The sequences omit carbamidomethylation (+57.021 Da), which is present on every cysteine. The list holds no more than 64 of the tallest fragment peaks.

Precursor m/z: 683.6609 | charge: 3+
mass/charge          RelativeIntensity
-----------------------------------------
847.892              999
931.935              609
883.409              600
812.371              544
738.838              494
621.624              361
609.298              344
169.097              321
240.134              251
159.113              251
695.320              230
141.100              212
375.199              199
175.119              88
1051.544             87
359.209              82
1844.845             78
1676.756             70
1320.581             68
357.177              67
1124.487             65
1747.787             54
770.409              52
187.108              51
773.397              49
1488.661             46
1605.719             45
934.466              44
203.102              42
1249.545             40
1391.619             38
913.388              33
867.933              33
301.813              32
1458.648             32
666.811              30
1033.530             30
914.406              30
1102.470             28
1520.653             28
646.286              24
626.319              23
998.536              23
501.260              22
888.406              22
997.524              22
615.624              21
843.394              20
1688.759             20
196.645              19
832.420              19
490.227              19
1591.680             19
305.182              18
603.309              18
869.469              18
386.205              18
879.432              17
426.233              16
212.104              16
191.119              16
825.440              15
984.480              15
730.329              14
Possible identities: {"SVPAAFSGDSEQNRLDAER": 0.99}
Theoretical neutral mass: 2047.9559 Da | Cleavages seen: 13 of 18 | Measured neutral mass: 2047.961 Da
What each peak is:
175.119,y1
375.199,y3
490.227,y4
603.309,y5
501.260,y8²⁺
609.298,y10²⁺
666.811,y11²⁺
695.320,y12²⁺
738.838,y13²⁺
812.371,y14²⁺
847.892,y15²⁺
883.409,y16²⁺
931.935,y17²⁺
621.624,y17³⁺
187.108,b2
426.233,b5
984.480,y8-NH3
1458.648,y13-H2O
730.329,y13-NH3²⁺
1605.719,y14-H2O
1676.756,y15-H2O
1747.787,y16-H2O
1844.845,y17-H2O
169.097,b2-H2O
159.113,a2
240.134,int(PAA)
Likely co-fragmented peptide: ADKAADVAHHVTAWAAETGK [z=3] - y3 305.182, b4 386.205, b9 879.432, y9 934.466, y10 1033.530

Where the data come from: Origin (species): Sordaria macrospora. Conditions of this sample: strain: R19027 (wild type); genotype: wild type; genome: PRJNA391581; material: mycelium; time: 7 days; medium: BMM liquid medium; method: trypsin digestion, pH 8. Digest: trypsin.